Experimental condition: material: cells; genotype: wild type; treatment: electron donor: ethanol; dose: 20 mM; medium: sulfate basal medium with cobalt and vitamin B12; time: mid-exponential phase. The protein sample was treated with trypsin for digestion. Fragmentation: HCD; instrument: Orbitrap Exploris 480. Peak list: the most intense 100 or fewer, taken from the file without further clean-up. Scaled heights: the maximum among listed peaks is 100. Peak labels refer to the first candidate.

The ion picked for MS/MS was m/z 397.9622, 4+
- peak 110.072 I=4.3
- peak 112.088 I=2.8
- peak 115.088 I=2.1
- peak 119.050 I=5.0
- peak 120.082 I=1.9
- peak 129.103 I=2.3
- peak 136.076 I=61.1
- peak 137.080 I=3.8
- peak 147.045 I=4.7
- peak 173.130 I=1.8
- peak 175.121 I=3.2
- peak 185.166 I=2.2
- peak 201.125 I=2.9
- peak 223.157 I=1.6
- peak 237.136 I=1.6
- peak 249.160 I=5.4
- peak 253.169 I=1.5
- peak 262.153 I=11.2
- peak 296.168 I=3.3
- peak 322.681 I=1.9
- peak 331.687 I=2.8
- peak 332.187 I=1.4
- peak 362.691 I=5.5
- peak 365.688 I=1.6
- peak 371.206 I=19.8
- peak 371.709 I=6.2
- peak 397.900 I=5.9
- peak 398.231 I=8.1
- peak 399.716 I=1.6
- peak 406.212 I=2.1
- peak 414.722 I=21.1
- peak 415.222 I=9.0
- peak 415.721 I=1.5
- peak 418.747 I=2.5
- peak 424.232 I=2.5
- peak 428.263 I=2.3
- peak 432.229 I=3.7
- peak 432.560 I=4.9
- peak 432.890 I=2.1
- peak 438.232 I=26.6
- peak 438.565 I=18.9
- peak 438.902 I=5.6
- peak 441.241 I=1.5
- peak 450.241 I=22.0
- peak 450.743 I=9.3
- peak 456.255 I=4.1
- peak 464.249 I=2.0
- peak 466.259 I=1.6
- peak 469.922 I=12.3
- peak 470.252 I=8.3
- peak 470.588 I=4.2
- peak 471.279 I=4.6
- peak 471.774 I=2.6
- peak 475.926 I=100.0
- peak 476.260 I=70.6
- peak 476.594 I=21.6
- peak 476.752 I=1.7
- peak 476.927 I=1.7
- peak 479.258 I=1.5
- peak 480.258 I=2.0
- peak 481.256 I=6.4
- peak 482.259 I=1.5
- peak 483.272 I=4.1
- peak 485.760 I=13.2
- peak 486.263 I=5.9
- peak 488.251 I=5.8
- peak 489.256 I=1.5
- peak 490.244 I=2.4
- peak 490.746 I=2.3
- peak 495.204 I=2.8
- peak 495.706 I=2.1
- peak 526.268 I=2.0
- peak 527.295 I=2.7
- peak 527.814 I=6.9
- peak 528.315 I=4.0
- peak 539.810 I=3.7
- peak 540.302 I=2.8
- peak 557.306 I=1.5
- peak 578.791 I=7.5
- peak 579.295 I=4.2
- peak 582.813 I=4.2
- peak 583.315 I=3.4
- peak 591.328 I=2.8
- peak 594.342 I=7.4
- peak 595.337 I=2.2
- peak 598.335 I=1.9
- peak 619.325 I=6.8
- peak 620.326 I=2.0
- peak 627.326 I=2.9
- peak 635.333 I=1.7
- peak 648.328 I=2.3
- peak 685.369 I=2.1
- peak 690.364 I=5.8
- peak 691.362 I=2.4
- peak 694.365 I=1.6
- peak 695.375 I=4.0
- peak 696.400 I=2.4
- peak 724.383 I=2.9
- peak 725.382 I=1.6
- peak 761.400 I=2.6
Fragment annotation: {"175.121": "y1", "262.153": "y2", "488.251": "y4", "322.681": "y5^2", "371.206": "y6^2", "414.722": "y7^2", "450.241": "y8^2", "485.760": "y9^2", "578.791": "y11^2", "438.232": "y12^3", "475.926": "y13^3", "619.325": "b5", "690.364": "b6", "761.400": "b7", "627.326": "y5-NH3", "724.383": "y6-NH3", "362.691": "y6-NH3^2", "406.212": "y7-NH3^2", "441.241": "y8-H2O^2", "476.752": "y9-H2O^2", "648.328": "y12-NH3^2", "249.160": "a2", "591.328": "a5", "480.258": "internal-PRPE", "112.088": "imm(R-NH3)", "136.076": "imm(Y)", "137.080": "imm(Y) isotope", "371.709": "y6^2 isotope", "415.222": "y7^2 isotope", "415.721": "y7^2 2nd isotope", "438.565": "y12^3 isotope", "438.902": "y12^3 2nd isotope", "450.743": "y8^2 isotope", "476.260": "y13^3 isotope", "476.594": "y13^3 2nd isotope", "476.927": "y13^3 3rd isotope", "486.263": "y9^2 isotope", "489.256": "y4 isotope", "579.295": "y11^2 isotope", "620.326": "b5 isotope", "691.362": "b6 isotope", "725.382": "y6-NH3 isotope"}
Ranked matches:
  YLRGEAASPRPESR [confident]
Modified residues: none
Molecular formula: C67H109N23O22
Calculated mass: 1587.8118 Da
Error: +5.0 ppm
Share of listed intensity explained: 72%
Bonds covered: 11 of 13
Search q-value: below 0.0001
Residues the ladder does not order: G4-E5, P11-E12